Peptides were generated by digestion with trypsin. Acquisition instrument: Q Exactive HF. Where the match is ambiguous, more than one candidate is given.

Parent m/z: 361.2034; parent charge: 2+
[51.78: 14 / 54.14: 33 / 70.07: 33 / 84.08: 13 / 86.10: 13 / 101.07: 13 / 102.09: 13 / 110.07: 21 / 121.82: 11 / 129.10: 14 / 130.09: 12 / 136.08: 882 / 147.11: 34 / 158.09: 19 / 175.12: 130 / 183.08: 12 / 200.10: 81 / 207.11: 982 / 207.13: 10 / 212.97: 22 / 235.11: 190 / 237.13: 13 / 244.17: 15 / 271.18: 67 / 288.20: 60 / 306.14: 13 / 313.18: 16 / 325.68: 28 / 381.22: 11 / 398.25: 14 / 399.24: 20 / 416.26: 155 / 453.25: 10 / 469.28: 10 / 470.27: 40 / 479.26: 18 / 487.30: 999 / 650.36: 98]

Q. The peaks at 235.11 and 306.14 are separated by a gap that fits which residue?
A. They sit 71.03 apart, and that matches alanine (A) (residue mass 71.04).

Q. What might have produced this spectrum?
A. AYAAGIR
ID confidence: 98%
Also possible: n/a

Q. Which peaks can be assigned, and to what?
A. imm. L/I (86.10) | imm. Y (136.08) | y1-NH3 (158.09) | y1 (175.12) | int(AAG) (200.10) | a2 (207.11) | b2 (235.11) | y2-NH3 (271.18) | y2 (288.20) | b3 (306.14) | int(AAGI) (313.18) | y6++ (325.68) | y4-H2O (398.25) | y4-NH3 (399.24) | y4 (416.26) | y5-NH3 (470.27) | y5 (487.30) | y6 (650.36)

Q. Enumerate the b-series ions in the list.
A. b2 and b3.

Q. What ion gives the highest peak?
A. Ion: y5. m/z: 487.30. Corresponds to the last 5 residues (AAGIR), charge 1+.

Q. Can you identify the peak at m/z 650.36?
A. Peak at m/z 650.36, assigned y6: the last 6 residues (YAAGIR), charge 1+.